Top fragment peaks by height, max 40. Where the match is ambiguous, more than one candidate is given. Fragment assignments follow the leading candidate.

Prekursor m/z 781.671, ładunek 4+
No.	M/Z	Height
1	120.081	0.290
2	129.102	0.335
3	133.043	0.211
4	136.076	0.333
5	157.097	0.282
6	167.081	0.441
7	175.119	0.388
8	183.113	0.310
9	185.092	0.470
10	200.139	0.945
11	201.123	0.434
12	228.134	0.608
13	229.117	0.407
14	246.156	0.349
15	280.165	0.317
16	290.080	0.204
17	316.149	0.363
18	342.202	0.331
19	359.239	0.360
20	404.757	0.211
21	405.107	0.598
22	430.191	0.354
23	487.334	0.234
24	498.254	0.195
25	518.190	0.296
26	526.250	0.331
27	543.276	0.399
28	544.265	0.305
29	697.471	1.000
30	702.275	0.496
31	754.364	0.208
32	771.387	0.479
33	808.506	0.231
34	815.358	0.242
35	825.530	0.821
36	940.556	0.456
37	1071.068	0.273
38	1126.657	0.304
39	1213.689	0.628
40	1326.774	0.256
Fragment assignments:
immonium C(cam)	133.043
internal PS-CO	157.097
internal PS-H2O	167.081
y1	175.119
internal LS-H2O	183.113
internal PS	185.092
a2	200.139
internal LS	201.123
b2	228.134
internal DL	229.117
y2	246.156
internal C[+57.0215]E	290.080
internal LSD	316.149
internal DLI	342.202
y3	359.239
y7-NH3^2+	404.757
internal C[+57.0215]ED	405.107
b4	430.191
y4	487.334
internal LC[+57.0215]ED	518.190
b5-NH3	526.250
b5	543.276
y6	697.471
internal PSLC[+57.0215]ED	702.275
b7-NH3	754.364
b7	771.387
y7-NH3	808.506
y7	825.530
y8	940.556
y19^2+	1071.068
y10	1126.657
y11	1213.689
y12	1326.774
Ranking:
1. NLSDLIDLVPSLC[+57.0215]EDLLSSVDQPLKIAR [confident, 99%]
Formula: C136H231N35O46S | Bonds covered: 15 of 27 | Organism: Homo sapiens | Precursor neutral mass: 3122.655 Da

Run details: Sample organism: Homo sapiens. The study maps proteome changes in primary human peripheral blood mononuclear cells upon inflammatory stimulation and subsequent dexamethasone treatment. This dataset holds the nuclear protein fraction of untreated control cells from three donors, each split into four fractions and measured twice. Sample details: material: peripheral blood mononuclear cells; treatment: untreated control; extract: nuclear proteins; method: Q Exactive LC-MS/MS. The proteins underwent trypsin digestion. Fragmentation was done with HCD.